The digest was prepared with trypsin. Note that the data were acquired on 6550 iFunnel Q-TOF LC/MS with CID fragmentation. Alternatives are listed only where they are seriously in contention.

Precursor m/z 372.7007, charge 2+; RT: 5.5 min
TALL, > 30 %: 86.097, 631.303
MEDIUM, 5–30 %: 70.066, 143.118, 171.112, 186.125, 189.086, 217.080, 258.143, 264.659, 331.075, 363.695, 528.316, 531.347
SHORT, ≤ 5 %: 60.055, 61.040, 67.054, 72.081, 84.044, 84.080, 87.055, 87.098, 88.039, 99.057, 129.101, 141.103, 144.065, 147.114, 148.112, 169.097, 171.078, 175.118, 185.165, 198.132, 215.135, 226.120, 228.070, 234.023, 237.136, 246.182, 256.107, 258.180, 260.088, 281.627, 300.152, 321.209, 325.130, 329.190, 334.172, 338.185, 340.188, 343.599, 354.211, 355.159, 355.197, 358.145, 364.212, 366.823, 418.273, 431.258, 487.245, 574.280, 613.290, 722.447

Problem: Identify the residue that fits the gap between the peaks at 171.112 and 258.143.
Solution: Measured gap 87.031 versus residue mass 87.032: a match to serine (S).

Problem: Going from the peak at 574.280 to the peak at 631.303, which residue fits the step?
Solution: A residue mass of 57.021, that of glycine (G), matches the observed gap of 57.023.

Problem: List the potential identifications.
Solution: LGSDPQK (90%)

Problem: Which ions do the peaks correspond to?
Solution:
m/z 70.07: immonium P
m/z 84.04: immonium Q-NH3
m/z 84.08: immonium K-NH3
m/z 86.10: immonium L/I
m/z 88.04: immonium D
m/z 129.10: y1-H2O
m/z 143.12: a2
m/z 147.11: y1
m/z 171.11: b2
m/z 226.12: internal-PQ
m/z 258.14: b3
m/z 260.09: internal-GSD
m/z 354.21: y3-H2O
m/z 355.16: b4-H2O
m/z 355.20: y3-NH3
m/z 363.70: precursor-H2O++
m/z 487.25: y4
m/z 574.28: y5
m/z 613.29: y6-H2O
m/z 631.30: y6

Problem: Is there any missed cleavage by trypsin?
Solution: There are none.

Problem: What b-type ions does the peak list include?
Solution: b2 and b3.